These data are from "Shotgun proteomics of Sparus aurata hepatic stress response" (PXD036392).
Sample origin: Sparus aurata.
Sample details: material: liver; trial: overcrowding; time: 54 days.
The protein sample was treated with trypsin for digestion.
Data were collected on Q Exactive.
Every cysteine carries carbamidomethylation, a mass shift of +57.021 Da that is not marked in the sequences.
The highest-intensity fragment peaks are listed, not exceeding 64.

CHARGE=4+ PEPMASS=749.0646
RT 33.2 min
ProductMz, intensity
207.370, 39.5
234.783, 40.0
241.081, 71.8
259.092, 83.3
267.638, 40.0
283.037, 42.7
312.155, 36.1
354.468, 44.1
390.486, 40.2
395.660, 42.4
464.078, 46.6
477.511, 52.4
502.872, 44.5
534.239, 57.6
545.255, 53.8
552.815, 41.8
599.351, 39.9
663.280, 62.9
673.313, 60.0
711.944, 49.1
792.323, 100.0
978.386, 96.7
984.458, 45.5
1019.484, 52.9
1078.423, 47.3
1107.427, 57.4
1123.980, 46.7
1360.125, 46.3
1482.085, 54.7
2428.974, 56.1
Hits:
- KTDEAQPDVKEEEEEEEGEEEEEEK (prob. 90%)
Formula: C120H185N29O60
Theoretical neutral mass: 2992.2317 Da
Species: Sparus aurata
Order taken from the database: K1-A5, P7-V9, K10-E16, G18-E19, E22-K25
Interpreted peaks:
- internal PDV, 312.155
- y4, 534.239
- b5, 545.255
- y5, 663.280
- b6, 673.313
- y6, 792.323
- y8, 978.386
- b9, 984.458
- y9, 1107.427